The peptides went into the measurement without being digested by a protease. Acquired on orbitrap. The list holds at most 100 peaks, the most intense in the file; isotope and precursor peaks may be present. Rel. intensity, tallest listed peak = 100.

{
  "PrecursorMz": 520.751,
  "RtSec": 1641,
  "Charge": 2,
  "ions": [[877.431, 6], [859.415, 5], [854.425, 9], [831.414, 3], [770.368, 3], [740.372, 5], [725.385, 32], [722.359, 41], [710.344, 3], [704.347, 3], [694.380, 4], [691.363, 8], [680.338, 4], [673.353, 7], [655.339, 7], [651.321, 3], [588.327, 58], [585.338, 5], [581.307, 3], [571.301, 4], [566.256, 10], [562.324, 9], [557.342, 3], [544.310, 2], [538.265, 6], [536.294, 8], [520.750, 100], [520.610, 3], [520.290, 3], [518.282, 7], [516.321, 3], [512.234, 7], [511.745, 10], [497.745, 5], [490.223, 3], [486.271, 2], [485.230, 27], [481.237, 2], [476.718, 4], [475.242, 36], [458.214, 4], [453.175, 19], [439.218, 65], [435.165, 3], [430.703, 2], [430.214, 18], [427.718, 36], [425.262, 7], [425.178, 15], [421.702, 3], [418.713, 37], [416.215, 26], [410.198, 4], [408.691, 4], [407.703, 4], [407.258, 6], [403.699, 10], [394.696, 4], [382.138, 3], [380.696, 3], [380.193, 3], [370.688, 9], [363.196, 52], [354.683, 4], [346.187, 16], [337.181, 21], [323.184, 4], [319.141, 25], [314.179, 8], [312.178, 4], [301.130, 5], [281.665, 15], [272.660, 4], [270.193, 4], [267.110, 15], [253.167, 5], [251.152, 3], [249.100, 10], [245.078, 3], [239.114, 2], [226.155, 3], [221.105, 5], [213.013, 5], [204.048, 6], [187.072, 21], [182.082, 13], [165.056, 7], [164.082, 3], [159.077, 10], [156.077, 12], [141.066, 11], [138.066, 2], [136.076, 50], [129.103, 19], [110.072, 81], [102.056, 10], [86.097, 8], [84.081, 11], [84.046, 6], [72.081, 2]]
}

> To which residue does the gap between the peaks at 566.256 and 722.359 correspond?
The observed gap, 156.103, agrees with the residue mass of arginine (R), 156.101.

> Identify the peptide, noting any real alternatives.
1) ADEHLRHY	very high, 99%

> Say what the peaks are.
520.750 -> prec^2, 110.072 -> immonium H, 588.327 -> y4, 363.196 -> y5^2, 136.076 -> immonium Y, 722.359 -> b6, 418.713 -> y6-H2O^2, 475.242 -> y3, 427.718 -> y6^2, 725.385 -> y5, 485.230 -> y7^2, 319.141 -> y2, 187.072 -> b2, 453.175 -> b4, 430.214 -> b7^2, 267.110 -> int EH, 425.178 -> a4, 182.082 -> y1, 102.056 -> immonium E, 511.745 -> prec-H2O^2, 159.077 -> a2, 249.100 -> int EH-H2O, 566.256 -> b5, 854.425 -> y6, 536.294 -> int EHLR, 86.097 -> immonium L/I, 512.234 -> prec-NH3^2, 538.265 -> a5, 84.046 -> immonium E-H2O, 859.415 -> b7, 301.130 -> y2-H2O, 354.683 -> y5-NH3^2, 476.718 -> y7-NH3^2, 270.193 -> int LR, 458.214 -> y3-NH3, 571.301 -> y4-NH3, 245.078 -> int DE, 421.702 -> b7-NH3^2, 251.152 -> int HL, 704.347 -> b6-H2O, 435.165 -> b4-H2O, 382.138 -> int DEH, 380.193 -> int EHL, 239.114 -> int EH-CO, 544.310 -> int HLRH

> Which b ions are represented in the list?
b2, b4, b5, b6 and b7.